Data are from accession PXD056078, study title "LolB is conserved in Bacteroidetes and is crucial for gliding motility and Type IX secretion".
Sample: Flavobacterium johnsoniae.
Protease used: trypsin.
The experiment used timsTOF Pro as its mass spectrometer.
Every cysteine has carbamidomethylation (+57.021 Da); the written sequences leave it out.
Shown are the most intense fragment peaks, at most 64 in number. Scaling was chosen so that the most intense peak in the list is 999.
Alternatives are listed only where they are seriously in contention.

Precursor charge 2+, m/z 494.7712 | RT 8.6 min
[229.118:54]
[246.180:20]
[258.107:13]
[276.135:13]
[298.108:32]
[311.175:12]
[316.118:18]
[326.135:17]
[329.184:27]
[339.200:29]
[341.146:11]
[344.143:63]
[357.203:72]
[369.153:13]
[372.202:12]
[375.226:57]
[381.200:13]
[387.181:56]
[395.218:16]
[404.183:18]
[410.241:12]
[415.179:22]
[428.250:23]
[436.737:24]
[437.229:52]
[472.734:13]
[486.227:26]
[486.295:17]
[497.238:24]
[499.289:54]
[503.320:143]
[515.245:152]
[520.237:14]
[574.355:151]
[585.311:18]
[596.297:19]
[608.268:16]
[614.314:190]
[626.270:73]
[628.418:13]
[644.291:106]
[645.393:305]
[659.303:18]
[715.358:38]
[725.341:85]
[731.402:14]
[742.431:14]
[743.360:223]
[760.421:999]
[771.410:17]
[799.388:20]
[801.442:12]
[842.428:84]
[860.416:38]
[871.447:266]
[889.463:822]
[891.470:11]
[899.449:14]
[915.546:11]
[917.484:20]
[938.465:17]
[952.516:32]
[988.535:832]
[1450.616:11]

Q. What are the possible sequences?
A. VEDAAKEVK
Certainty: 0.99
Alternative assignments: none in contention

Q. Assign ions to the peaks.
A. y2 (246.180), y3 (375.226), y4 (503.320), y5 (574.355), y6 (645.393), y7 (760.421), y8 (889.463), b2 (229.118), b3 (344.143), b4 (415.179), b5 (486.227), b6 (614.314), b7 (743.360), b8 (842.428), y4-NH3 (486.295), y7-NH3²⁺ (372.202), y8-H2O (871.447), b3-H2O (326.135), b6-H2O (596.297), b7-H2O (725.341), a7 (715.358), prec (988.535), DAA internal (258.107), AKE internal (329.184), AKEV internal (428.250)